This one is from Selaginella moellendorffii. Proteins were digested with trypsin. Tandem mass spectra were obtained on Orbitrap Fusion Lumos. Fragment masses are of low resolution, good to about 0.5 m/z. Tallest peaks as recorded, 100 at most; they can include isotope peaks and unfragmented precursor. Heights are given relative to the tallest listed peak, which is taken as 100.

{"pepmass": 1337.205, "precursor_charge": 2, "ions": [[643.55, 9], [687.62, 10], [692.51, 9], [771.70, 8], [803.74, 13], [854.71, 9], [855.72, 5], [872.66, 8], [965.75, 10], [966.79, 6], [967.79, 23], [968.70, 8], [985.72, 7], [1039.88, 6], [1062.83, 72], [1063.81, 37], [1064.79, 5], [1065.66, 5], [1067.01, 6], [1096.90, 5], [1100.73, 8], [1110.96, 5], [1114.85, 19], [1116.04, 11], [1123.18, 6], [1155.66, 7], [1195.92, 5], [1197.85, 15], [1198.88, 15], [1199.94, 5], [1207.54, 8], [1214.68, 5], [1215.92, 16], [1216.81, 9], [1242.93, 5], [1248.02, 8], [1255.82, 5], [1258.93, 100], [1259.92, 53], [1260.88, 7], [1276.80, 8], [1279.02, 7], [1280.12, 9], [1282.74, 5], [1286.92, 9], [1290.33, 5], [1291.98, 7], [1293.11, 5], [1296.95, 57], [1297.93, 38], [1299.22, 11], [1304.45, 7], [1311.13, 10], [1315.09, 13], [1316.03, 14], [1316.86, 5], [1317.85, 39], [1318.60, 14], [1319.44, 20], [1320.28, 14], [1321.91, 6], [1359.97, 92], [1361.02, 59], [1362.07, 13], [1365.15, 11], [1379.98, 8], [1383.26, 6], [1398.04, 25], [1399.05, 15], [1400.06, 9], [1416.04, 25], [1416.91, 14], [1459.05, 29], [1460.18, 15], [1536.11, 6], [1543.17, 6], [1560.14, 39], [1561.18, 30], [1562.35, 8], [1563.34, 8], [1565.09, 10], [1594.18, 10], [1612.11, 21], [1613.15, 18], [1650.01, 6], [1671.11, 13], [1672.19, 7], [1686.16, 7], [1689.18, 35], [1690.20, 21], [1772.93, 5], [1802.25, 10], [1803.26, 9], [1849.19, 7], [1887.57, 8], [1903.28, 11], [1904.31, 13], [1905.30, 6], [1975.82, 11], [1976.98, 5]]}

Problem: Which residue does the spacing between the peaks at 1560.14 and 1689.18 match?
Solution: The interval measures 129.04 and matches glutamate (E), residue mass 129.04.

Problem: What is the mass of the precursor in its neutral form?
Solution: Evaluating 2 × (m/z − 1.00728) gives 2672.395 Da.

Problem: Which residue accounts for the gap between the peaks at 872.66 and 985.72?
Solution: The gap comes to 113.06. The residue that fits is leucine or isoleucine (L/I), residue mass 113.08.

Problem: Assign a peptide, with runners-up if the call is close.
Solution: PGFIVEGATLETVTPVPYDVVNDLK (0.99)

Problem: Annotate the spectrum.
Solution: 687.62: y6; 965.75: y8 +YD; 1062.83: y9 +P; 1258.93: y11 +PV; 1359.97: y12 +T; 1459.05: y13 +V; 1560.14: y14 +T; 1689.18: y15 +E; 1802.25: y16 +L; 1903.28: y17 +T; 643.55: b6; 771.70: b8 +GA; 872.66: b9 +T; 985.72: b10 +L; 1114.85: b11 +E; 1215.92: b12 +T; 1315.09: b13 +V; 1416.04: b14 +T; 1612.11: b16 +PV; 1671.11: y15-H2O; 1280.12: y24-H2O^2; 854.71: b9-H2O; 967.79: b10-H2O; 1096.90: b11-H2O; 1197.85: b12-H2O; 1296.95: b13-H2O; 1398.04: b14-H2O; 1594.18: b16-H2O; 1286.92: a13; 966.79: y8+i; 968.70: b10-H2O+i; 1063.81: y9+i; 1116.04: b11+i; 1216.81: b12+i; 1259.92: y11+i; 1297.93: b13-H2O+i; 1361.02: y12+i; 1399.05: b14-H2O+i; 1416.91: b14+i; 1460.18: y13+i; 1561.18: y14+i; 1613.15: b16+i; 1690.20: y15+i; 1803.26: y16+i; 1904.31: y17+i